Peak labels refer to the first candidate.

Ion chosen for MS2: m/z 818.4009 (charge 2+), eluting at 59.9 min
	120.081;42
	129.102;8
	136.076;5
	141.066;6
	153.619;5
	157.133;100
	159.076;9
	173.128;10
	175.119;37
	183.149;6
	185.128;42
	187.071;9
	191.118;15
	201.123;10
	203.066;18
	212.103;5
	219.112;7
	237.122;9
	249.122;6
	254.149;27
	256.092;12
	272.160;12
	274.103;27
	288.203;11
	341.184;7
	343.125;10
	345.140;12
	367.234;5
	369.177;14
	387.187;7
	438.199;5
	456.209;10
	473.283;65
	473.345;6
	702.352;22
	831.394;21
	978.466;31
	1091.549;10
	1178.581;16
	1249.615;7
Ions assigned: 175.119 [y1 +R]; 288.203 [y2 +L]; 473.283 [y4 +GQ]; 702.352 [y6 +ND]; 831.394 [y7 +E]; 978.466 [y8 +F]; 1091.549 [y9 +L]; 1178.581 [y10 +S]; 1249.615 [y11 +A]; 185.128 [b2 +AL]; 272.160 [b3 +S]; 387.187 [b4 +D]; 254.149 [b3-H2O]; 369.177 [b4-H2O]; 157.133 [a2]; 141.066 [internal AS-H2O]; 159.076 [internal AS]; 173.128 [internal LS-CO]; 187.071 [internal DA]; 201.123 [internal LS]; 203.066 [internal SD]; 256.092 [internal SDA-H2O]; 274.103 [internal SDA]; 120.081 [imm F]
Peptide matches:
  ALSDASLFENDGQLR (99%)
Modifications: none
Theoretical neutral mass: 1634.7900 Da
Intensity explained: 82%
Backbone bonds with an ion: 11 of 14
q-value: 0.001

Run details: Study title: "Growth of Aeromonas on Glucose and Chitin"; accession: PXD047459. The study covers Aeromonas bestiarum and Aeromonas rivuli. Recorded for this sample: strain: DSM 13956; material: culture supernatant (secretome); medium: M9 minimal medium with amorphous chitin 0.5 g/L. The sample was digested using trypsin. Instrument and fragmentation method: Q Exactive HF, HCD.